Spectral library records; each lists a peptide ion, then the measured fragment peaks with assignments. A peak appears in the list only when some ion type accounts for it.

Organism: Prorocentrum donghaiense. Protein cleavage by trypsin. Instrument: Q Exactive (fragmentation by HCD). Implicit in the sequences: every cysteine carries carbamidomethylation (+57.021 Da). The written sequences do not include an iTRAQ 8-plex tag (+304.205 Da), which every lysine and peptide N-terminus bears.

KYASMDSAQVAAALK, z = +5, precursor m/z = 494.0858
101.0711  16.1 <immonium Q>
104.0530  20.8 <immonium M>
136.0755  23.6 <immonium Y>
214.1180  8.3 <int AAA>
282.7020  6.8 <y2²⁺>
305.2092  27.8 <cleaved tag>
369.2571  33.0 <b1²⁺>
450.7885  17.6 <b2²⁺>
451.3146  100.0 <y1>
486.3063  14.7 <b3²⁺>
520.8179  8.7 <b4-H2O²⁺>
529.8218  11.8 <b4²⁺>
564.3977  21.0 <y2>
652.8558  15.0 <b6²⁺>
687.3677  12.3 <b7-H2O²⁺>
696.3713  12.7 <b7²⁺>
731.8903  10.4 <b8²⁺>
795.9227  14.3 <b9²⁺>
Estimated confidence: 0.99

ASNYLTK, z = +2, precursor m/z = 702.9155
136.0760  25.6 <immonium Y>
305.2097  43.6 <cleaved tag>
376.2470  100.0 <b1>
435.2820  7.5 <a2>
445.2701  9.8 <b2-H2O>
451.3157  84.7 <y1>
463.2830  11.5 <b2>
552.3657  39.5 <y2>
559.3082  6.4 <b3-H2O>
577.3228  46.2 <b3>
665.4489  11.8 <y3>
712.3864  30.5 <a4>
740.3877  56.7 <b4>
825.4703  10.5 <a5>
828.5065  10.3 <y4>
853.4655  41.4 <b5>
1029.6008  10.0 <y6>
Estimated confidence: 0.99

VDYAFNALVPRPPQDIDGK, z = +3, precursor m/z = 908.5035
136.0759  17.6 <immonium Y>
254.1618  9.5 <int PR>
305.2101  33.8 <cleaved tag>
376.2848  15.7 <a1>
404.2786  70.6 <b1>
438.1990  7.7 <int PPQD>
451.3152  17.8 <y1>
508.3358  56.8 <y2>
519.3061  100.0 <b2>
587.3237  7.8 <y8²⁺>
654.3764  9.9 <a3>
682.3747  18.2 <b3>
713.9017  17.4 <y10²⁺>
736.4421  16.3 <y4>
753.4101  22.7 <b4>
855.4969  6.9 <y13²⁺>
900.4771  12.3 <b5>
994.5212  9.5 <b15²⁺>
1014.5120  10.8 <b6>
1085.5526  15.2 <b7>
1103.1067  16.5 <y17²⁺>
1108.5747  8.0 <b17²⁺>
1160.6189  12.5 <y18²⁺>
1173.6512  13.3 <y8>
1198.6379  13.3 <b8>
1280.6755  7.5 <b9-NH3>
1297.7021  12.3 <b9>
1426.7899  12.1 <y10>
Estimated confidence: 0.99

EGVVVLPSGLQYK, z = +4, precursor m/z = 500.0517
101.0711  20.9 <immonium Q>
136.0753  72.2 <immonium Y>
224.1024  28.6 <int PSG-H2O>
242.1124  34.2 <int PSG>
305.2088  28.0 <cleaved tag>
355.1964  17.9 <int LPSG>
434.2483  14.9 <b1>
451.3138  100.0 <y1>
483.2532  6.8 <int PSGLQ>
548.8179  15.2 <y7²⁺>
614.3755  40.6 <y2>
661.4137  7.9 <a4>
689.4091  62.4 <b4>
725.4070  8.2 <y3-NH3>
742.4293  7.8 <y3>
788.4733  33.4 <b5>
901.5609  10.0 <b6>
Estimated confidence: 0.99